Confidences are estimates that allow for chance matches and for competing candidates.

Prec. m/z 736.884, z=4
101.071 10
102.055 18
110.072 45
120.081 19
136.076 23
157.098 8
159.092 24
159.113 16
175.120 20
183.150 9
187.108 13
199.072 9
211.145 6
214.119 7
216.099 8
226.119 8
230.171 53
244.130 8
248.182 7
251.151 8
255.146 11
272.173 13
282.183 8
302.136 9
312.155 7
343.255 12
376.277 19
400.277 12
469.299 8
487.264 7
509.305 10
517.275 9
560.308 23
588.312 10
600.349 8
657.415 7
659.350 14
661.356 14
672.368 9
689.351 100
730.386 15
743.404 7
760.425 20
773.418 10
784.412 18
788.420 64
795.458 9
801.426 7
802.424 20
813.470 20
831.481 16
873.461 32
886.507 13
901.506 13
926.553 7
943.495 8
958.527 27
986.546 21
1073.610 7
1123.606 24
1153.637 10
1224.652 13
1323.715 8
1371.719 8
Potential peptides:
1. (+229.16)-VLNTSSLESATDEAGSPLAAAAAAAAAER, probability 90%
PTMs: a TMT 6/10/11-plex tag on the N-terminus | Formula: C120[13C]4H207N34[15N]O47 | Share of listed intensity explained: 22% | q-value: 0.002 | Neutral mass: 2943.507 Da | Residues whose order the peaks leave open: V1-T4, L7-E8, S9-S16, P17-L18, A25-E28
Peaks accounted for:
mz,ion
102.055,imm(E)
175.120,y1
230.171,whole tag
517.275,y5
588.312,y6
657.415,b4
659.350,y7
730.386,y8
801.426,y9
813.470,b6-H2O
831.481,b6
926.553,b7-H2O
943.495,y11
1073.610,b8
1153.637,y13

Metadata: Sample origin: Homo sapiens. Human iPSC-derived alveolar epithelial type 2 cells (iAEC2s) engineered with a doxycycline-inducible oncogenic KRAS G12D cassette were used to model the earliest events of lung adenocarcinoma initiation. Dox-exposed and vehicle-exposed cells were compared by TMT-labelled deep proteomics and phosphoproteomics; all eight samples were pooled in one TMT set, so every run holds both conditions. The sample: strain: iPSC line with NKX2-1 GFP and SFTPC tdTomato reporters; material: iPSC-derived alveolar epithelial type 2 cells; genotype: doxycycline-inducible KRAS G12D in AAVS1; extract: whole proteome; tmt mix: doxycycline vs vehicle. Digestion was done with trypsin. Run on Q Exactive HF-X. Fragment peaks have been charge-reduced to 1+ wherever their charge could be determined.